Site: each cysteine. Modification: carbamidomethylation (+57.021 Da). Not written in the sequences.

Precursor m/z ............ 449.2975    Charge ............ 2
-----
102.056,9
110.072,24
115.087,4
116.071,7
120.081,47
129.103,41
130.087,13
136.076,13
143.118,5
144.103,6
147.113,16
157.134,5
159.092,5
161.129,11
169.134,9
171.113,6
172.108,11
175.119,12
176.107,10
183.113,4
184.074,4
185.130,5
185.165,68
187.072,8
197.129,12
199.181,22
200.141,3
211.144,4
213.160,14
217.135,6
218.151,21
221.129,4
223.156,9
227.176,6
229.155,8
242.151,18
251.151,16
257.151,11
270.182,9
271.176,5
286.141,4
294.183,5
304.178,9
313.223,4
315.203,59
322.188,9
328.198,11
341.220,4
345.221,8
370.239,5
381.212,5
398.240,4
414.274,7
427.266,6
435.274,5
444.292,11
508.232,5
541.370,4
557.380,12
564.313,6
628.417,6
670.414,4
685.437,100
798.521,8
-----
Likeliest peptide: VIGALVGVR(me) (more likely than not, 70%) or none of these (less likely, 30%)
Assignments: 172.108 y1-NH3+ | 185.165 a2+ | 213.160 b2+ | 242.151 internal IGA | 270.182 b3+ | 271.176 y2-NH3+ | 313.223 a4+ | 328.198 y3-NH3+ | 341.220 b4+ | 345.221 y3+ | 427.266 y4-NH3+ | 444.292 y4+ | 557.380 y5+ | 628.417 y6+ | 685.437 y7+ | 798.521 y8+

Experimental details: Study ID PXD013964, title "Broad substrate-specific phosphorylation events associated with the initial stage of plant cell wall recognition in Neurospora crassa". Sample species: Neurospora crassa. Sample details: strain: FGSC 2489; genotype: wild type; medium: Vogel's salts, pre-grown on 2% sucrose; treatment: cellobiose; dose: 0.5%; time: 2 minute. The protease used was trypsin. MS/MS acquired on Q Exactive.